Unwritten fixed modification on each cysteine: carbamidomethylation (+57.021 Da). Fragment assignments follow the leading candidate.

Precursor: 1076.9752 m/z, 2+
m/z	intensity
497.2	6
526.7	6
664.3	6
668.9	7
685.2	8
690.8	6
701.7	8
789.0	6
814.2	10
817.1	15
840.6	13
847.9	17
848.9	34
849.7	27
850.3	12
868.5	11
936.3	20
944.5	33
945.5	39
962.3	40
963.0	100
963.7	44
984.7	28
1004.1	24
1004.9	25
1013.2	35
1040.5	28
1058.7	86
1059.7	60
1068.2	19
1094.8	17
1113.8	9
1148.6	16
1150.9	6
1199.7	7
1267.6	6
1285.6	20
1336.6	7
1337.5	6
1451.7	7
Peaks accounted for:
mz,ion
668.9,b(11)^2
685.2,y(7)-H2O
840.6,a(7)
850.3,b(7)-H2O
868.5,b(7)
1004.1,b(18)^2
1068.2,prec-H2O^2
1148.6,y(11)
1199.7,b(10)
1267.6,y(12)-H2O
1285.6,y(12)
1336.6,b(11)
1337.5,b(11) 13C
Proposed peptide: NYHQTSHHGHHNSSTSGHK, highly likely, 90%
Formula: C88H125N35O30 | Calculated mass: 2151.9332 Da | Share of listed intensity explained: 18% | Bond coverage: 5 of 18 | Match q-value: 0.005 | Protein: PAB1-binding protein 1 (PBP1, P53297) | Position in protein: 704-722 | Observed mass: 2151.936 Da | Residues whose order the peaks leave open: N1-H7, G9-H10, N12-H18

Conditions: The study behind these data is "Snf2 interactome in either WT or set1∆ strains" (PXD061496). The sample was taken from Saccharomyces cerevisiae. Experimental condition: material: Snf2-GFP affinity purification; extract: GFP nanobody pull-down, in-gel trypsin digest. Proteolytic enzyme: trypsin. MS/MS acquired on Orbitrap Fusion. The fragment scans are low resolution (about ±0.5 m/z).